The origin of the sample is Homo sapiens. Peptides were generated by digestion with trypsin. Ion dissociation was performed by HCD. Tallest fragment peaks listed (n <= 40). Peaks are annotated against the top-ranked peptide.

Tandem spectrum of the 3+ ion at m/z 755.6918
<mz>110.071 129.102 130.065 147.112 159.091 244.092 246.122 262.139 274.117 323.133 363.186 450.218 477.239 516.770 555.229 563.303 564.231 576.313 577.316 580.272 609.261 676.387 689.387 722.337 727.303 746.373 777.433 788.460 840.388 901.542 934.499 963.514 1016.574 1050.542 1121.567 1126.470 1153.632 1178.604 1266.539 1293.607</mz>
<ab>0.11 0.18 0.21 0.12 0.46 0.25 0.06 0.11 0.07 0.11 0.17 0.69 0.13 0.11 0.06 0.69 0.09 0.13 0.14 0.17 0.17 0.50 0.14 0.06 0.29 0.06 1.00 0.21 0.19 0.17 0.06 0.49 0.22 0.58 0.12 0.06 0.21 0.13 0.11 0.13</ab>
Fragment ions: y1-H2O 129.102, y1 147.112, immonium W 159.091, internal DGA 244.092, internal SW-CO 246.122, y2 262.139, internal SW 274.117, b3-H2O 323.133, y3 363.186, y4 450.218, y9-H2O++ 516.770, y5 563.303, b10-NH3++ 564.231, b5-H2O 580.272, y6 676.387, b6-H2O 727.303, y7 777.433, b7-H2O 840.388, y8 963.514, y9 1050.542, y10 1121.567, b10-H2O 1126.470, y11 1178.604
Best candidate: EPNKEM[Oxidation]INDGASWTIISTDK
Confidence: secure
Monoisotopic mass: 2264.0631 Da | Intensity explained: 74% | Cleavages seen: 11 of 19 | Residues the ladder does not order: E1-D9